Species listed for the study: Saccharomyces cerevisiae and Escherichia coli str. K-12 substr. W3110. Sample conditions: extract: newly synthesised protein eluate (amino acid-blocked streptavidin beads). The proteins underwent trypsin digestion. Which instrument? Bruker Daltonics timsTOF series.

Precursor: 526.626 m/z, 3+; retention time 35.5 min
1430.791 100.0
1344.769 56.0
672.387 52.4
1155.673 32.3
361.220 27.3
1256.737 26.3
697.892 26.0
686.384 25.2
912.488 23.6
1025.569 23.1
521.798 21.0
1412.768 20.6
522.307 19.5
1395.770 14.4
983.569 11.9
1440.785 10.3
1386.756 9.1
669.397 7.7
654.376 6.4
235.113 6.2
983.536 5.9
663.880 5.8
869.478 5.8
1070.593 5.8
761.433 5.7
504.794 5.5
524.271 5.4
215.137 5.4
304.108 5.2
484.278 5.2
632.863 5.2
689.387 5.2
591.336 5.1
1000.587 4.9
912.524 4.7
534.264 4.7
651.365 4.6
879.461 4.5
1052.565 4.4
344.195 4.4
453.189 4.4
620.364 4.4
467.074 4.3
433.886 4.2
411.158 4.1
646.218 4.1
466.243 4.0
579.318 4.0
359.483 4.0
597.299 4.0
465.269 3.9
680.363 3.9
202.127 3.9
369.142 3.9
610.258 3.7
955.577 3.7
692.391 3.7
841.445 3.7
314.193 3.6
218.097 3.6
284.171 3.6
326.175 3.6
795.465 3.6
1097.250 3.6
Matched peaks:
y3 361.220
y6 686.384
y8++ 465.269
y9++ 521.798
y10 1155.673
y11 1256.737
y12++ 672.387
y13 1430.791
y3-NH3 344.195
y8-NH3 912.488
y9-NH3 1025.569
y11-NH3++ 620.364
y12-NH3++ 663.880
y13-H2O 1412.768
Call: FSSTILSRPIDVSR, 99%
Modified residues: none; Elemental formula: C69H116N20O22; Calculated mass: 1576.8573 Da; Matched intensity: 52%; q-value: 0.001; Protein match: Phosphoserine aminotransferase (serC, Q8XEA7); Species: Escherichia coli; Neutral mass: 1576.856 Da; Order taken from the database: S7-R8, P9-D11, V12-R14